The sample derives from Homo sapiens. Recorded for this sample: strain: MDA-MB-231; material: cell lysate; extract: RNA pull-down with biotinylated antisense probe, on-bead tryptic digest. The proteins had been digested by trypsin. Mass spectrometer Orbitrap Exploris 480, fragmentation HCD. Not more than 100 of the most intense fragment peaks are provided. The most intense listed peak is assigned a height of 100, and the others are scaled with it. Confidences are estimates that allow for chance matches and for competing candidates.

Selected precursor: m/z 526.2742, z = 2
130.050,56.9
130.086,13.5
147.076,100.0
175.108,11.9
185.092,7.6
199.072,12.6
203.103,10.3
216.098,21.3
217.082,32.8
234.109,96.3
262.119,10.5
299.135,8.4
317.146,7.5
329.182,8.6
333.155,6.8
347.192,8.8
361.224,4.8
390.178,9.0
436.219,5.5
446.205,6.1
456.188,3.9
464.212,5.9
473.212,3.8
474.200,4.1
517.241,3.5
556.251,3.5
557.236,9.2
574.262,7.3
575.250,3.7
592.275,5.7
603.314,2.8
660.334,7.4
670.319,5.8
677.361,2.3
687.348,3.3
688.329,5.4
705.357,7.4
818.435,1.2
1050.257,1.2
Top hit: TTNFAGILSQ
Confidence: 0.99
Formula: C46H74N12O16 | Precursor mass error: -0.7 ppm | Backbone bonds with an ion: 7 of 9 | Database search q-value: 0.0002 | Protein match: Poly [ADP-ribose] polymerase 1 (PARP1, P09874) | Taxon: Homo sapiens | Observed mass: 1050.534 Da | Order not fixed by the main ion series: A5-G6
Identified fragments: 130.050 (y1-NH3) | 147.076 (y1) | 175.108 (a2) | 185.092 (b2-H2O) | 203.103 (b2) | 216.098 (y2-H2O) | 217.082 (y2-NH3) | 234.109 (y2) | 262.119 (int NF) | 299.135 (b3-H2O) | 317.146 (b3) | 329.182 (y3-H2O) | 333.155 (int NFA) | 347.192 (y3) | 390.178 (int NFAG) | 436.219 (a4) | 446.205 (b4-H2O) | 464.212 (b4) | 517.241 (b5-H2O) | 574.262 (b6-H2O) | 575.250 (b6-NH3) | 592.275 (b6) | 677.361 (a7) | 687.348 (b7-H2O) | 688.329 (b7-NH3) | 705.357 (b7) | 818.435 (b8)